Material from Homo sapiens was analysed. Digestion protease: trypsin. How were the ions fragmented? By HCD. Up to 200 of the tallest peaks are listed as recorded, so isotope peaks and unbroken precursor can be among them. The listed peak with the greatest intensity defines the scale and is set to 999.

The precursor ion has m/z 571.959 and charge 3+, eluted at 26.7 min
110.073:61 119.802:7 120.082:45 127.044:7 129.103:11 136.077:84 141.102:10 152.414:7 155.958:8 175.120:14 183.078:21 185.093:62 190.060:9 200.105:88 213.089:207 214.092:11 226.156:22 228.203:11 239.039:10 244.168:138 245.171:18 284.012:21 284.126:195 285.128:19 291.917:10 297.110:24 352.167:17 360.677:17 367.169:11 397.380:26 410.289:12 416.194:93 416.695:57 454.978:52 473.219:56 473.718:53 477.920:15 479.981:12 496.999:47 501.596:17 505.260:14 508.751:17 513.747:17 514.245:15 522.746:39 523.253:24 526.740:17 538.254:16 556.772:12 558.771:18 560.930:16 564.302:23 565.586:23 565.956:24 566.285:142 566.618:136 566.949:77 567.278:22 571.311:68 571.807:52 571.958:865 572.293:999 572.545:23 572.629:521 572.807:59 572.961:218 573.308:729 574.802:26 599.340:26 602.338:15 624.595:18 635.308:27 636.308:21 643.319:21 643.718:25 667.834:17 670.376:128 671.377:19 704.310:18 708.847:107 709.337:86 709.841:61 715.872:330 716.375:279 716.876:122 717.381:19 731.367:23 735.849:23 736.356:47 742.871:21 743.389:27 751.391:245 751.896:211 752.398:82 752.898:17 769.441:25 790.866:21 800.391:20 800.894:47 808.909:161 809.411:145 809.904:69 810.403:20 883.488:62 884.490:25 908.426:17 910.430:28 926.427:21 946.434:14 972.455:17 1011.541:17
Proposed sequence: PDAPANHQNVAAFHPK 99%
Monoisotopic mass: 1712.8383 Da; Backbone bonds with an ion: 10 of 15
Ion assignments: [(110.073, "imm(H)"), (120.082, "imm(F)"), (129.103, "y1-H2O"), (185.093, "a2"), (213.089, "b2"), (214.092, "b2 M+1"), (226.156, "y2-H2O"), (244.168, "y2"), (245.171, "y2 M+1"), (284.126, "b3"), (285.128, "b3 M+1"), (352.167, "b7²⁺"), (416.194, "b8²⁺"), (416.695, "b8²⁺ M+1"), (473.219, "b9²⁺"), (473.718, "b9²⁺ M+1"), (513.747, "b10-H2O²⁺"), (514.245, "b10-H2O²⁺ M+1"), (522.746, "b10²⁺"), (565.956, "p-H2O³⁺"), (566.285, "p-NH3³⁺"), (566.618, "p-NH3³⁺ M+1"), (566.949, "p-NH3³⁺ M+2"), (571.958, "p³⁺"), (572.293, "p³⁺ M+1"), (572.629, "p³⁺ M+2"), (572.961, "p³⁺ M+3"), (574.802, "y10²⁺"), (599.340, "y5"), (670.376, "y6"), (671.377, "y6 M+1"), (715.872, "y13²⁺"), (716.375, "y13²⁺ M+1"), (716.876, "y13²⁺ M+2"), (717.381, "y13²⁺ M+3"), (735.849, "b14²⁺"), (742.871, "y14-NH3²⁺"), (751.391, "y14²⁺"), (751.896, "y14²⁺ M+1"), (752.398, "y14²⁺ M+2"), (752.898, "y14²⁺ M+3"), (769.441, "y7"), (800.391, "y15-NH3²⁺"), (808.909, "y15²⁺"), (809.411, "y15²⁺ M+1"), (883.488, "y8"), (884.490, "y8 M+1"), (1011.541, "y9")]